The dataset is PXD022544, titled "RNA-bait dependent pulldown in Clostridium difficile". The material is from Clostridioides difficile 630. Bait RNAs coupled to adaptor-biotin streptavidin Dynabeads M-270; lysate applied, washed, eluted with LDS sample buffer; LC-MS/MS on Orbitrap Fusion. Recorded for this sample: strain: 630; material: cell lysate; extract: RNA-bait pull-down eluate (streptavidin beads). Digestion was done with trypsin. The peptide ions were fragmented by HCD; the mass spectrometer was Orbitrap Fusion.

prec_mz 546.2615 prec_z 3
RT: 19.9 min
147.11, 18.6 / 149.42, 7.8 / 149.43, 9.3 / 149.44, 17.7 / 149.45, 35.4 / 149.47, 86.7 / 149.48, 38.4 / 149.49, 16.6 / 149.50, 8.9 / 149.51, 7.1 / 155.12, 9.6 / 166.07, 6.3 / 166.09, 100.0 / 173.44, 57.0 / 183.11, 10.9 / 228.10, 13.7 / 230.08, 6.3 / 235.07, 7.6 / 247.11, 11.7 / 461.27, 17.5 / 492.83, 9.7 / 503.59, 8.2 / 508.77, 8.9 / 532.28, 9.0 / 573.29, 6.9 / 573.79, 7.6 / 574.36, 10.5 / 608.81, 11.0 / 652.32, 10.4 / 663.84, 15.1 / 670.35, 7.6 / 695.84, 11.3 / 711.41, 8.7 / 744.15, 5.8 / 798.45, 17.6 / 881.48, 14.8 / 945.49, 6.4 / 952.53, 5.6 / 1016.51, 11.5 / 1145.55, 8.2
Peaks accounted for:
- y1 +K, 147.11
- y4 +SNI, 461.27
- y5 +L, 574.36
- y6 +H, 711.41
- y7 +S, 798.45
- y8 +M(ox), 945.49
- y9 +A, 1016.51
- y9^2, 508.77
- y10 +E, 1145.55
- y10^2, 573.29
- y11^2 +A, 608.81
- y12^2 +S, 652.32
- y13^2 +S, 695.84
- b2 +VM(ox), 247.11
- y9-CH4SO, 952.53
- y13-CH4SO^2, 663.84
- b2-CH4SO, 183.11
- y10^2+i, 573.79
Possible identities:
- VM(ox)SSAEAM(ox)SHLSNIK 99%
Molecular formula: C66H113N19O25S2; Monoisotopic mass: 1635.7596 Da; Matched intensity: 29%; Bond coverage: 11 of 14; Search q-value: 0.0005; Protein: Protein-arginine kinase (mcsB, Q18CB0); Location: 263-277; Measured neutral mass: 1635.763 Da; Residues whose order the peaks leave open: V1-M2, S12-I14